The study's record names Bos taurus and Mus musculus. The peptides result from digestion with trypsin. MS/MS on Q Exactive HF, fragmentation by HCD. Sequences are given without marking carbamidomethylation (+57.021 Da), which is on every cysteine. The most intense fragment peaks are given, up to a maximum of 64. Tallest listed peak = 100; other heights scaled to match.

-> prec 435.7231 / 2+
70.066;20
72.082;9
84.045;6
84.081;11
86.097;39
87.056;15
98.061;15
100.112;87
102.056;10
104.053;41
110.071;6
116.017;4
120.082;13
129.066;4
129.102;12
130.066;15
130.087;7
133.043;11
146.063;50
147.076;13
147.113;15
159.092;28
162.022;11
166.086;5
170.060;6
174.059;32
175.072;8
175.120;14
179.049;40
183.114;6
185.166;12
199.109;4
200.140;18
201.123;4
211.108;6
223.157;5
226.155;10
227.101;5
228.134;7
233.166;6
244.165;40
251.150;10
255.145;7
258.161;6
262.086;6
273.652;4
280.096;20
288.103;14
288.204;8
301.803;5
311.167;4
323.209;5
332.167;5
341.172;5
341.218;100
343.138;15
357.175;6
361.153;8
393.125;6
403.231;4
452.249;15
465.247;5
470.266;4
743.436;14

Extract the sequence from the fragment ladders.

For the precursor at m/z 435.7231 in charge state 2+, the neutral mass is 869.432 Da.

Starting from water plus a proton (19.018), the y series reads from the C-terminus:
y1 147.113: +128.095 = K
y2 244.165: +97.052 = P
y3 341.218: +97.053 = P
y4 470.266: +129.048 = E
Beyond the last y ion, up to the whole peptide (MH+): 400.17 = an unresolved gap

The b series goes from the N-terminus, and its starting value is a proton (1.007):
b1 174.059: +173.052 = M with the terminal +42.01
b2 288.103: +114.044 = N

Joining the ladders at b 288.103 and y 470.266: 113.08 = L/I

The spectrum matches (+42.01)-MNLEPPK, whose calculated mass is 869.432 Da. Caveat: nothing in these steps tells L from I.

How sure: confident
Annotation:
147.11: y1
244.17: y2
341.22: y3
470.27: y4
174.06: b1
288.10: b2
129.10: y1-H2O
130.09: y1-NH3
226.16: y2-H2O
323.21: y3-H2O
452.25: y4-H2O
146.06: a1
357.18: internal NLE
70.07: immonium P
84.05: immonium E-H2O
84.08: immonium K-NH3
86.10: immonium L/I
87.06: immonium N
102.06: immonium E
104.05: immonium M